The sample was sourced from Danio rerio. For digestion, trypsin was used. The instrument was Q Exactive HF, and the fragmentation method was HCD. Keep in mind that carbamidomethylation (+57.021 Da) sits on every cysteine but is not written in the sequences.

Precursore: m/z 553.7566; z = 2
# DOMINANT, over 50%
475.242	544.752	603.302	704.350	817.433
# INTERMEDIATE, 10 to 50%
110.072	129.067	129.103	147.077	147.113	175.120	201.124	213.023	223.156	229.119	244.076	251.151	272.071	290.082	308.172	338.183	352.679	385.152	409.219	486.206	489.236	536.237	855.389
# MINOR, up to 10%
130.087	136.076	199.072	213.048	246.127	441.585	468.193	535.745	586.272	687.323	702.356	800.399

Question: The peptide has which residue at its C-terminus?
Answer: Arginine, symbol R.

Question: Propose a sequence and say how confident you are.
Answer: ECLTQHYR
P(correct): 0.99

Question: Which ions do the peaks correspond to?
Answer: {"175.12": "y1", "338.18": "y2", "475.24": "y3", "603.30": "y4", "704.35": "y5", "352.68": "y5(2+)", "817.43": "y6", "409.22": "y6(2+)", "489.24": "y7(2+)", "290.08": "b2", "586.27": "y4-NH3", "687.32": "y5-NH3", "272.07": "b2-H2O", "385.15": "b3-H2O", "486.21": "b4-H2O", "544.75": "p-H2O(2+)", "110.07": "immonium H", "136.08": "immonium Y"}